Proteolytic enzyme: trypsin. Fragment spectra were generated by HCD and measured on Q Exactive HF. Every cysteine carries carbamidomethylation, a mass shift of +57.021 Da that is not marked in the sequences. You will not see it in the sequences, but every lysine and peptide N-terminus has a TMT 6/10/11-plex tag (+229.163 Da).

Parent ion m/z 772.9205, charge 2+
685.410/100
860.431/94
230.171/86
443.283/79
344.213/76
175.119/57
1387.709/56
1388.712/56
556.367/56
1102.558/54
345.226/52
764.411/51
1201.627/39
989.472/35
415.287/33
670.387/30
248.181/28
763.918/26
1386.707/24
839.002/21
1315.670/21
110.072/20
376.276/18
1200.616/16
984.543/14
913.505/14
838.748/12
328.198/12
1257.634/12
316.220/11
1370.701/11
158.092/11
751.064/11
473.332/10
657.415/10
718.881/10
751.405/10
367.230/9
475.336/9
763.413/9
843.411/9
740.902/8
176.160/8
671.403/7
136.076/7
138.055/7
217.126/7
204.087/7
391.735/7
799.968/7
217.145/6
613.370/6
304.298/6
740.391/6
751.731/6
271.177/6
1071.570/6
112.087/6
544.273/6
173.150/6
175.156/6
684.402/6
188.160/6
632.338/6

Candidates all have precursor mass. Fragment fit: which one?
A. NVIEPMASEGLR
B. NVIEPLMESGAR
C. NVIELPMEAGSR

A fits best.

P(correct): 99%
Annotated peaks: Imm-R-NH3 at 112.087 | y1-NH3 at 158.092 | y1 at 175.119 | cleaved tag at 230.171 | y2-NH3 at 271.177 | a1 at 316.220 | y3-NH3 at 328.198 | b1 at 344.213 | y3 at 345.226 | a2 at 415.287 | b2 at 443.283 | y5-NH3 at 544.273 | b3 at 556.367 | y6 at 632.338 | a4 at 657.415 | b4 at 685.410 | precursor-H2O^2 at 763.918 | precursor-NH3^2 at 764.411 | y8-NH3 at 843.411 | y8 at 860.431 | b6 at 913.505 | b7 at 984.543 | y9 at 989.472 | b8 at 1071.570 | y10 at 1102.558 | b9 at 1200.616 | y11 at 1201.627 | b10 at 1257.634